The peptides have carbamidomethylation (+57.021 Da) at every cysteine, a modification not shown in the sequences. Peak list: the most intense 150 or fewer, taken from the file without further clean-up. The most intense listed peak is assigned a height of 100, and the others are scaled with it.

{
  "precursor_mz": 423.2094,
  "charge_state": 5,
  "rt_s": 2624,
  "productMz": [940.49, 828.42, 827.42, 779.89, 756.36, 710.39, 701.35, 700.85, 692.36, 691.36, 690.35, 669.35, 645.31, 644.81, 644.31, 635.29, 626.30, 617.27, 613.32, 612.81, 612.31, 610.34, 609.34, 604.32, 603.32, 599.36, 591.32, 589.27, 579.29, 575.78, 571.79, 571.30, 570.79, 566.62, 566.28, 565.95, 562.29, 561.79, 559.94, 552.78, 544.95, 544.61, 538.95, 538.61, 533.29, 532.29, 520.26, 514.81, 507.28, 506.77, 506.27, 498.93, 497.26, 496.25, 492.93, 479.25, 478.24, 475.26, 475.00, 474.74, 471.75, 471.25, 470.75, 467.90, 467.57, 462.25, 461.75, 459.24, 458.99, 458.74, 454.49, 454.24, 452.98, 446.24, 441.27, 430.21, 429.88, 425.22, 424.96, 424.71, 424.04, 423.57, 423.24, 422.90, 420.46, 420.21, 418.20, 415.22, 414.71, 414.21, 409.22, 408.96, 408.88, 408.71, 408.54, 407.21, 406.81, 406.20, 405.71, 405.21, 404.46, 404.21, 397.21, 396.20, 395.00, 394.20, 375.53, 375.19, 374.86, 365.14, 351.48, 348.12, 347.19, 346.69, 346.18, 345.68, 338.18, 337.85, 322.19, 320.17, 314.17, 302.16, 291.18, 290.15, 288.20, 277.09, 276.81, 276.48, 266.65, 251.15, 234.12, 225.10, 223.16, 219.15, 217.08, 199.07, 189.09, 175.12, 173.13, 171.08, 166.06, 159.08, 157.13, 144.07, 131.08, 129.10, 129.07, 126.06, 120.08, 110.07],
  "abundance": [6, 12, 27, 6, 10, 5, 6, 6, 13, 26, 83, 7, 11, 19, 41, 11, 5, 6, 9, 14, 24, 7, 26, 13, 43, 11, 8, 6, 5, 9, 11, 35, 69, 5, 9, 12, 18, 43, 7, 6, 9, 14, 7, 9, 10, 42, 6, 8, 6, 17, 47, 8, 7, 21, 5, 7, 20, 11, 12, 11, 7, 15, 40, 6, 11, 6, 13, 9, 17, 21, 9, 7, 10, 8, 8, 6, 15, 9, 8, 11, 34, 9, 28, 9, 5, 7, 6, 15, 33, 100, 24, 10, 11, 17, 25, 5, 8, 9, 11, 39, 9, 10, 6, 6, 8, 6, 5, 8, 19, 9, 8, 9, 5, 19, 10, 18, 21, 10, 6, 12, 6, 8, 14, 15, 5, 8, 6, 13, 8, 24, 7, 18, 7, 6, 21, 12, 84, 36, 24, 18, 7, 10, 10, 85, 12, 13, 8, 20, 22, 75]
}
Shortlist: {"DTSLHSALM(ox)EAIHSAGGKDR": "99%"}
Molecular formula: C86H142N28O32S | Calculated mass: 2111.0066 Da | Precursor error: +1.9 ppm | Share of listed intensity explained: 63% | Taxon: Homo sapiens | Measured neutral mass: 2111.011 Da
Fragment assignments: y1 (175.12), y2 (290.15), y4 (475.26), y5 (532.29), y5++ (266.65), y6 (603.32), y6++ (302.16), y7 (690.35), y7++ (345.68), y8 (827.42), y8++ (414.21), y8+++ (276.48), y9 (940.49), y9++ (470.75), y9+++ (314.17), y10++ (506.27), y10+++ (337.85), y11++ (570.79), y12++ (644.31), y12+++ (429.88), y13++ (700.85), y13+++ (467.57), y15++ (779.89), y15+++ (520.26), y16+++ (565.95), b2 (217.08), y8-H2O++ (405.21), y9-H2O++ (461.75), y11-H2O++ (561.79), y12-CH4SO++ (612.31), b2-H2O (199.07), b8-H2O++ (404.21), a2 (189.09), internal-AG (129.07), internal-SA-CO (131.08), internal-SA (159.08), internal-LH-CO (223.16), internal-HS (225.10), internal-LH (251.15), internal-M(ox)E (277.09), internal-SLH-H2O (320.17), internal-AIH (322.19), internal-SLH (338.18), internal-M(ox)EA (348.12), internal-LHSA (409.22), internal-SLHS (425.22), imm(H) (110.07), y8+++ 13C (276.81), y7++ 13C (346.18), y8-H2O++ 13C (405.71), y8-H2O++ 13C2 (406.20), y8++ 13C (414.71), y8++ 13C2 (415.22), y12+++ 13C (430.21), y9-H2O++ 13C (462.25), y13+++ 13C (467.90), y9++ 13C (471.25), y9++ 13C2 (471.75), y10++ 13C (506.77), y10++ 13C2 (507.28), y5 13C (533.29), y11-H2O++ 13C (562.29), y16+++ 13C (566.28), y16+++ 13C2 (566.62), y11++ 13C (571.30), y11++ 13C2 (571.79), y6 13C (604.32), y12-CH4SO++ 13C (612.81), y12-CH4SO++ 13C2 (613.32), y12++ 13C (644.81), y12++ 13C2 (645.31), y7 13C (691.36), y7 13C2 (692.36), y13++ 13C (701.35), y8 13C (828.42)

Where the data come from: Organism: Homo sapiens. The proteins underwent trypsin digestion. MS/MS fragmentation: HCD.